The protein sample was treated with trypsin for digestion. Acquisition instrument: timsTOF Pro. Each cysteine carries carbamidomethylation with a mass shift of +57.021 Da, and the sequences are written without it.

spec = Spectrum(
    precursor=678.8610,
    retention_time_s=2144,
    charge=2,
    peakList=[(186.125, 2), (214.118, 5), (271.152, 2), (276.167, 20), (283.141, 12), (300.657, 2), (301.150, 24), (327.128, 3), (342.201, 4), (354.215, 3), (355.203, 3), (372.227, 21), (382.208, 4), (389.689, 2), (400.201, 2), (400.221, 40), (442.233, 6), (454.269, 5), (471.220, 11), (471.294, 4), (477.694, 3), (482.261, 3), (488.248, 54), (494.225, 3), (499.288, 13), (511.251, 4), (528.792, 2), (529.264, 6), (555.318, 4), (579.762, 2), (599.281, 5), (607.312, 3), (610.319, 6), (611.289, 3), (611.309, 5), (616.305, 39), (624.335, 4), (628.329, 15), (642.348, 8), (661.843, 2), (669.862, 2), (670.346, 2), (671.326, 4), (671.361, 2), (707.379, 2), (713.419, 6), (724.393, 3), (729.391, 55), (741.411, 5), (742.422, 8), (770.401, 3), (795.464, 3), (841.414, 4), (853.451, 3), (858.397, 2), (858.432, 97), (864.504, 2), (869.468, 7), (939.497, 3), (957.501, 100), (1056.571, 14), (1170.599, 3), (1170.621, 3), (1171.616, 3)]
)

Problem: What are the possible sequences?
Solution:
1) VSNVVELQPDTR (secure)

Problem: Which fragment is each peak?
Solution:
186.125,int(NV-CO)
214.118,int(NV)
276.167,y_2
283.141,b_3-H2O
301.150,b_3
342.201,int(VEL)
372.227,a_4
382.208,b_4-H2O
400.221,b_4
442.233,int(NVVE)
471.220,y_4-NH3
471.294,a_5
482.261,b_5-NH3
488.248,y_4
499.288,b_5
528.792,y_9++
599.281,y_5-NH3
610.319,b_6-H2O
611.309,b_6-NH3
616.305,y_5
628.329,b_6
669.862,precursor-H2O++
670.346,precursor-NH3++
713.419,a_7
724.393,b_7-NH3
729.391,y_6
741.411,b_7
841.414,y_7-NH3
858.432,y_7
869.468,b_8
939.497,y_8-H2O
957.501,y_8
1056.571,y_9
1170.621,y_10
1171.616,y_10 M+1